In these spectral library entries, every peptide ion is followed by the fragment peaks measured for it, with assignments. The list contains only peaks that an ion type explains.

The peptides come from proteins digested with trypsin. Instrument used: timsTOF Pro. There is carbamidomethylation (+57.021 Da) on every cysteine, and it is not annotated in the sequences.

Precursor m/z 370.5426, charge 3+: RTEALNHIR
> 241.127 | 81 b2-17
> 258.153 | 139 b2
> 271.174 | 198 y2-17
> 288.206 | 85 y2
> 359.202 | 710 a3
> 387.197 | 914 b3
> 425.257 | 214 y3
> 430.238 | 1000 a4
> 440.225 | 72 b4-18
> 441.215 | 354 b4-17
> 458.236 | 221 b4
> 652.384 | 174 y5
> 706.399 | 77 y6-17
Conf.: 95%

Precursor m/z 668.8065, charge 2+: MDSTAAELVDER
> 219.079 | 38 a2
> 247.072 | 63 b2
> 304.158 | 77 y2
> 334.100 | 81 b3
> 385.207 | 48 int(AAEL)
> 417.136 | 55 b4-18
> 419.188 | 34 y3
> 488.180 | 27 b5-18
> 502.252 | 24 y9^2+
> 506.184 | 26 b5
> 518.253 | 125 y4
> 631.337 | 354 y5
> 742.369 | 24 y6-18
> 760.380 | 630 y6
> 831.417 | 1000 y7
> 902.453 | 601 y8
> 1003.502 | 210 y9
> 1090.532 | 254 y10
> 1205.565 | 75 y11
Conf.: 99%